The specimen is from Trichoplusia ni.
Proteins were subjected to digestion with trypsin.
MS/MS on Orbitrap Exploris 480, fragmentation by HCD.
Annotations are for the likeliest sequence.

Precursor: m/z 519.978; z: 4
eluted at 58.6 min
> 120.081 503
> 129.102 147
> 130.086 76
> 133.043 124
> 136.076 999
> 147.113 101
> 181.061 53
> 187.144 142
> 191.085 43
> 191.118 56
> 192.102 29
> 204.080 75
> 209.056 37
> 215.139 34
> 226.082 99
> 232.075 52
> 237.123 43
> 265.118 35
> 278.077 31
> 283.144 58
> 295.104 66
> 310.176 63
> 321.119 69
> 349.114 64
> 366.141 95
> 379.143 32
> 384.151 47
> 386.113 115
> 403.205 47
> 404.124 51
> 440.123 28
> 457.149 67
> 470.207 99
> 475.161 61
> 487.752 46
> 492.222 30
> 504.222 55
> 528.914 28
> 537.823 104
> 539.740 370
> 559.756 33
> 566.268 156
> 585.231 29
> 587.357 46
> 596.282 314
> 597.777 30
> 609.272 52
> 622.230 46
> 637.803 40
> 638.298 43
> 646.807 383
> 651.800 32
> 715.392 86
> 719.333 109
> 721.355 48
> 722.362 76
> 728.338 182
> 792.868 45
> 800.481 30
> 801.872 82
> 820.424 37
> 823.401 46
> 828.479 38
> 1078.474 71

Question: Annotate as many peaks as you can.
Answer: [(120.08, "immonium F"), (129.10, "y1-H2O"), (130.09, "y1-NH3"), (133.04, "immonium C(cam)"), (136.08, "immonium Y"), (147.11, "y1"), (187.14, "TL-CO internal"), (204.08, "C[+57.0215]A-CO internal"), (215.14, "TL internal"), (226.08, "b2-H2O"), (232.08, "C[+57.0215]A internal"), (237.12, "YT-CO internal"), (265.12, "YT internal"), (310.18, "y2"), (379.14, "C[+57.0215]AF internal"), (386.11, "b3-H2O"), (404.12, "b3"), (457.15, "b4-H2O"), (470.21, "y3"), (475.16, "b4"), (504.22, "y7 2+"), (539.74, "y8 2+"), (585.23, "y4"), (596.28, "y9 2+"), (622.23, "b5"), (637.80, "y10-H2O 2+"), (638.30, "y10-NH3 2+"), (646.81, "y10 2+"), (719.33, "y11-H2O 2+"), (728.34, "y11 2+"), (792.87, "y12-H2O 2+"), (801.87, "y12 2+"), (1078.47, "y8")]

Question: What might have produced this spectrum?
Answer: ENC[+57.0215]AFYTLAERHDC[+57.0215]YK - 99%

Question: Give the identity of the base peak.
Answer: The m/z 136.076 peak is immonium Y, meaning the immonium ion of tyrosine.

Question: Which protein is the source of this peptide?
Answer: Uncharacterized protein LOC113498483 isoform X1 (LOC113498483, A0A7E5W108), residues 315 to 330.

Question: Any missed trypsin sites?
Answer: 1 altogether: after R11.